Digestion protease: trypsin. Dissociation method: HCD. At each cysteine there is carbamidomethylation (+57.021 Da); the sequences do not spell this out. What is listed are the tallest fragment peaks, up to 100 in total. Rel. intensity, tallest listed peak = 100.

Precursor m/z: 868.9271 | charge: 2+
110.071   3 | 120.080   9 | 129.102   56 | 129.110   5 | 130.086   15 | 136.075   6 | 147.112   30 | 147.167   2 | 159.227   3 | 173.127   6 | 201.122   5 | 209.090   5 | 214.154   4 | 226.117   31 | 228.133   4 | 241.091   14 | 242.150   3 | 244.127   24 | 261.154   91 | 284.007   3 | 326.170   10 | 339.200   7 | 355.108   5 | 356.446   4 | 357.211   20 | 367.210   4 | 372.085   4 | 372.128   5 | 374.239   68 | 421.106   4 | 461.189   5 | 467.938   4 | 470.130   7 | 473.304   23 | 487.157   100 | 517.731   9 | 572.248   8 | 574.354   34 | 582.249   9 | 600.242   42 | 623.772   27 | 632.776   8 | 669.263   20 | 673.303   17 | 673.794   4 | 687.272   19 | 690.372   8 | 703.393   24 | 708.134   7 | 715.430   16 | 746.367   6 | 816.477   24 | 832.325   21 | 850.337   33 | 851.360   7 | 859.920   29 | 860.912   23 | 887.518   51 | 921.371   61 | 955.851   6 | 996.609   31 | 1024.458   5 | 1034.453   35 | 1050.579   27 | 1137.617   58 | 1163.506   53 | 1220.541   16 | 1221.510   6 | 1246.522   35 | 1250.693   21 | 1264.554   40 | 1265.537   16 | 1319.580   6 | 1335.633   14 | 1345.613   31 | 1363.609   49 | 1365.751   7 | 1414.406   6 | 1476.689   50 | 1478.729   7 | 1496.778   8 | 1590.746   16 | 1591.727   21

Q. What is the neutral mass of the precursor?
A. 1735.840 Da [(m/z − 1.00728) × 2].

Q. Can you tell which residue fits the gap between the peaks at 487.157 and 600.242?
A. Delta = 113.085; match: leucine or isoleucine (L/I) (residue mass 113.084).

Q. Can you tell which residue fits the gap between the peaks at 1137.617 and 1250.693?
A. The distance between the peaks is 113.076, which fits the residue mass of leucine or isoleucine (L/I), 113.084.

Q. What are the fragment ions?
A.
y1+ +K	147.112
y2+ +N	261.154
y3+ +L	374.239
y4+ +V	473.304
y5+ +T	574.354
y6+ +E	703.393
y7+ +L	816.477
y8+ +A	887.518
y9+ +Y	1050.579
y10+ +S	1137.617
y11+ +L	1250.693
b3+ +HSM(ox)	372.128
b4+ +D	487.157
b5+ +L	600.242
b6+ +S	687.272
b7+ +Y	850.337
b8+ +A	921.371
b8++	461.189
b9+ +L	1034.453
b9++	517.731
b10+ +E	1163.506
b10++	582.249
b11+ +T	1264.554
b11++	632.776
b12+ +V	1363.609
b13+ +L	1476.689
b14+ +N	1590.746
y1-H2O+	129.102
y1-NH3+	130.086
y2-NH3+	244.127
y3-NH3+	357.211
b6-H2O+	669.263
b7-H2O+	832.325
b11-H2O+	1246.522
b11-H2O++	623.772
b12-H2O+	1345.613
b12-H2O++	673.303
a5+	572.248
parent-H2O++	859.920
int(LS-CO)	173.127
int(LS)	201.122
int(LN)	228.133
immonium H	110.071
immonium Y	136.075

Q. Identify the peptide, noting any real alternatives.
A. HSM(ox)DLSYALETVLNK [98%]

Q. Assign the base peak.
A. The peak at m/z 487.157 is the ion b4+, which here means the first 4 residues (HSMD), charge 1+.

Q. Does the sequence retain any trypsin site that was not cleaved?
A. Zero.

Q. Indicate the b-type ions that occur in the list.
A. b3, b4, b5, b6, b7, b8, b9, b10, b11, b12, b13 and b14.